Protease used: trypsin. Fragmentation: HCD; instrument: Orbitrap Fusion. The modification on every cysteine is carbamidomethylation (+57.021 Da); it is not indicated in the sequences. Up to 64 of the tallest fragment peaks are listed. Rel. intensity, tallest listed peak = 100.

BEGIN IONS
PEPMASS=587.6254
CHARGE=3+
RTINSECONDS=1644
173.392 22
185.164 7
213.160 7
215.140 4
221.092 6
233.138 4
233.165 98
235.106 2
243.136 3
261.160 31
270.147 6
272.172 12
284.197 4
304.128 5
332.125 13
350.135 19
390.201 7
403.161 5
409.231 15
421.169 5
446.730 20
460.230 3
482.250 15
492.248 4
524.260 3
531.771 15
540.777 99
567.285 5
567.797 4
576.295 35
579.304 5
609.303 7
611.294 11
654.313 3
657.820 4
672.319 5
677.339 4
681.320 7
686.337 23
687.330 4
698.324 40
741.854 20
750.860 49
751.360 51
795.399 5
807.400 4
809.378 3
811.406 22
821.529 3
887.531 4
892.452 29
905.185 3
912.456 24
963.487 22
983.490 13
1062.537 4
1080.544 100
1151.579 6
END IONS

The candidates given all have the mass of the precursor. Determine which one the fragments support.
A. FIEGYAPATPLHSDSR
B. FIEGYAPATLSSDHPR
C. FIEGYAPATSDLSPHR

B (FIEGYAPATLSSDHPR). A count of matched b and y ions gives 15 for A, 20 for B and 16 for C.

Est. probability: 0.99
Fragment matches:
m/z 272.17: y2
m/z 409.23: y3
m/z 524.26: y4
m/z 611.29: y5
m/z 698.32: y6
m/z 811.41: y7
m/z 912.46: y8
m/z 983.49: y9
m/z 492.25: y9++
m/z 1080.54: y10
m/z 540.78: y10++
m/z 1151.58: y11
m/z 576.30: y11++
m/z 657.82: y12++
m/z 686.34: y13++
m/z 750.86: y14++
m/z 807.40: y15++
m/z 261.16: b2
m/z 390.20: b3
m/z 681.32: b6
m/z 1062.54: y10-H2O
m/z 531.77: y10-H2O++
m/z 567.29: y11-H2O++
m/z 677.34: y13-H2O++
m/z 741.85: y14-H2O++
m/z 233.17: a2
m/z 215.14: internal-TL
m/z 221.09: internal-GY
m/z 243.14: internal-IE
m/z 270.15: internal-PAT
m/z 332.13: internal-EGY-H2O
m/z 350.14: internal-EGY
m/z 421.17: internal-EGYA
m/z 751.36: y14++ M+1
Probable second peptide in the scan: VIAPSVGGGFGSK [z=2] - b2 213.16, b3 284.20, y7 609.30, y9 795.40, y10 892.45, y11 963.49